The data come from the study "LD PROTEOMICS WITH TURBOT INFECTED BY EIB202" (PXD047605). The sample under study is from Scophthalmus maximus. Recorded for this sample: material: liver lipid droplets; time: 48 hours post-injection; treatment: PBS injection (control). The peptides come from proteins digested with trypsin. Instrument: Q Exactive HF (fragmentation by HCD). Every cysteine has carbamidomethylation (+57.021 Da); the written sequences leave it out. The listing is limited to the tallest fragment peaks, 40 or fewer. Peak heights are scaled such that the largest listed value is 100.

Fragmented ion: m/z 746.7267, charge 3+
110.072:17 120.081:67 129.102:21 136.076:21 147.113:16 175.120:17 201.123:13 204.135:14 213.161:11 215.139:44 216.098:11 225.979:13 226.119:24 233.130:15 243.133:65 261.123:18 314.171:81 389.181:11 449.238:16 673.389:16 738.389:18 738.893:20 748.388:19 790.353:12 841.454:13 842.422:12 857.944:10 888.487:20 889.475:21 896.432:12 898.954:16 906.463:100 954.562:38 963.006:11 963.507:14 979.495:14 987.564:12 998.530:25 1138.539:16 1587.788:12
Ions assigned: 147.113 (y1 +K); 204.135 (y2 +G); 673.389 (y6); 888.487 (y8 +SQ); 857.944 (y15^2); 906.463 (y16^2 +P); 963.006 (y17^2 +L); 998.530 (y18^2 +A); 243.133 (b2 +LE); 314.171 (b3 +A); 1138.539 (b10); 129.102 (y1-H2O); 215.139 (a2); 213.161 (internal IV); 216.098 (internal SQ); 226.119 (internal PQ); 389.181 (internal PQY); 136.076 (Imm-Y); 963.507 (y17^2 M+1)
Best hit: LEALPQYVSDIVSQLNIEGK and a sodium ion in place of a proton (+21.982 Da), position not fixed by the fragments, 0.90